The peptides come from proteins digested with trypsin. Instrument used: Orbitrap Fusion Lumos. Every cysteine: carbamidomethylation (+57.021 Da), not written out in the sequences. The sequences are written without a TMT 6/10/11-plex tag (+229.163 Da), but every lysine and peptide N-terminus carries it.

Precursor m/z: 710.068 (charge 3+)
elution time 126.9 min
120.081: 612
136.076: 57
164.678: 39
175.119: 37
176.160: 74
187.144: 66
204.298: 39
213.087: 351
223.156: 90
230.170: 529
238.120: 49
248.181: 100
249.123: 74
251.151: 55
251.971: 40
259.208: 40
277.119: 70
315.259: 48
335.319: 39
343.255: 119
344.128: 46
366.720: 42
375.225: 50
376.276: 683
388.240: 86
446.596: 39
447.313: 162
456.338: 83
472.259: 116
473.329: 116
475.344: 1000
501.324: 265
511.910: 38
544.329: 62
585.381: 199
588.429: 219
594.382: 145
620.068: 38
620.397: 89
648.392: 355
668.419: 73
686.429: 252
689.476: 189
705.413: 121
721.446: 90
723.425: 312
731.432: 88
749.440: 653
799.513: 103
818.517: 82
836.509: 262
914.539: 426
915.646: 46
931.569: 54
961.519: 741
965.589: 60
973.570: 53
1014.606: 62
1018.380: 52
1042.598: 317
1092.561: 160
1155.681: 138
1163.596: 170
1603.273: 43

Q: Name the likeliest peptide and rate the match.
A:
1. TGLFTPDMAFETIVK - firm

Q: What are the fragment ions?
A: {"475.34": "y2", "961.52": "b7", "376.28": "y1", "749.44": "b5", "120.08": "imm F", "230.17": "tag ion", "648.39": "b4", "213.09": "internal PD", "501.32": "b3", "588.43": "y3", "689.48": "y4", "1163.60": "b9", "1092.56": "b8", "473.33": "a3", "721.45": "a5", "620.40": "a4", "731.43": "b5-H2O", "388.24": "b2", "818.52": "y5", "249.12": "internal FT", "277.12": "internal FE", "965.59": "y6", "344.13": "internal PDM"}
Further peaks fit a co-eluting peptide: LLETIDQLHLEFAK, charge 3, m/z 710.09; its peaks: y2 447.31, b2 456.34, b3 585.38, y3 594.38, b4 686.43, y4 723.43, b5 799.51, y5 836.51, b6 914.54, y6 973.57, b7 1042.60, b8 1155.68